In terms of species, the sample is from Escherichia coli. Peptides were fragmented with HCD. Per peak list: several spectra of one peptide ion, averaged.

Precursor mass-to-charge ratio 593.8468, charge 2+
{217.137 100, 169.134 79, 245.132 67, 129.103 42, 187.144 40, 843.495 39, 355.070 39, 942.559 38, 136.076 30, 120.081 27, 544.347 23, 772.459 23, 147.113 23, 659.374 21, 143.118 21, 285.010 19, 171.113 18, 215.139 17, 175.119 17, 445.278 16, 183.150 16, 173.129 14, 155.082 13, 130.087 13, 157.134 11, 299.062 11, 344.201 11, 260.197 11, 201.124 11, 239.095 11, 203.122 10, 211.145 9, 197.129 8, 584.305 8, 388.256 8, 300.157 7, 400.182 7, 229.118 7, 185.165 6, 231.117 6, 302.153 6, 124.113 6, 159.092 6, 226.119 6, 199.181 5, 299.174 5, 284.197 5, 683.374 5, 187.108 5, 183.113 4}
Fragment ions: 217.137 a_2 | 245.132 b_2 | 129.103 y_1-18 | 843.495 y_9 | 942.559 y_10 | 544.347 y_6 | 772.459 y_8 | 147.113 y_1 | 659.374 y_7 | 143.118 internal VA-28 | 171.113 internal VA | 445.278 y_5 | 130.087 y_1-17 | 344.201 b_3 | 260.197 y_2 | 201.124 internal LD-28 | 203.122 internal MV-28 | 388.256 y_4 | 300.157 internal ALD | 229.118 internal LD | 231.117 internal MV | 302.153 internal MVA | 299.174 internal GGAI | 284.197 internal VAL
Hits: {"LMVALDVGGAIK": "99%"}
Monoisotopic mass: 1185.6791 Da | Explained intensity: 56% | Bonds covered: 9 of 11 | Protein: Membrane-bound lytic murein transglycosylase A (mltA, P0A935) | Residues whose order the peaks leave open: L1-M2, G9-A10